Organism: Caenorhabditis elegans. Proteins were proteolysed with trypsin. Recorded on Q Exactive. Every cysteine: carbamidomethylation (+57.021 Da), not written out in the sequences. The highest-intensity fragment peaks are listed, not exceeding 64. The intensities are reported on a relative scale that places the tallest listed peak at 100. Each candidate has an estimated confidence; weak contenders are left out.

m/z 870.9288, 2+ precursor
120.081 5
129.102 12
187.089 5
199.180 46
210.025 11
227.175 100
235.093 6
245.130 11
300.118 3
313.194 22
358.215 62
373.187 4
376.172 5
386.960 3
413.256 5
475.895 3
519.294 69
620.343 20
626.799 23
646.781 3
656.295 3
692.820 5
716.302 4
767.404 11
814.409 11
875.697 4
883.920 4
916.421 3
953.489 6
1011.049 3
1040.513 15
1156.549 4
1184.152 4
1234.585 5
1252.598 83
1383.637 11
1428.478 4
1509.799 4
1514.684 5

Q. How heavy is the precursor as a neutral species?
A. By the relation M = (m/z − 1.00728) × 2, M is 1739.843 Da.

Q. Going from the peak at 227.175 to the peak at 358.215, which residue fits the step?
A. A residue mass of 131.040, that of methionine (M), matches the observed gap of 131.040.

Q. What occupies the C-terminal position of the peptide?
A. Residue: lysine (K).

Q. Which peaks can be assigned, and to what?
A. 519.294 -> y4, 620.343 -> y5, 767.404 -> y6, 953.489 -> y7, 1040.513 -> y8, 1252.598 -> y10, 626.799 -> y10 2+, 1383.637 -> y11, 1514.684 -> y12, 227.175 -> b2, 358.215 -> b3, 129.102 -> y1-H2O, 1234.585 -> y10-H2O, 199.180 -> a2, 245.130 -> internal LM, 300.118 -> internal PDS, 373.187 -> internal PFQ, 376.172 -> internal LMM, 120.081 -> F immonium

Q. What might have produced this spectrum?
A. LLMMPDSWFTPFQK (very high, 99%)

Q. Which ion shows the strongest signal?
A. m/z 227.175 is assigned as b2, that is, the first 2 residues (LL), charge 1+.

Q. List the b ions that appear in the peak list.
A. b2 and b3.

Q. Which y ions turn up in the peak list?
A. y4, y5, y6, y7, y8, y10, y11 and y12.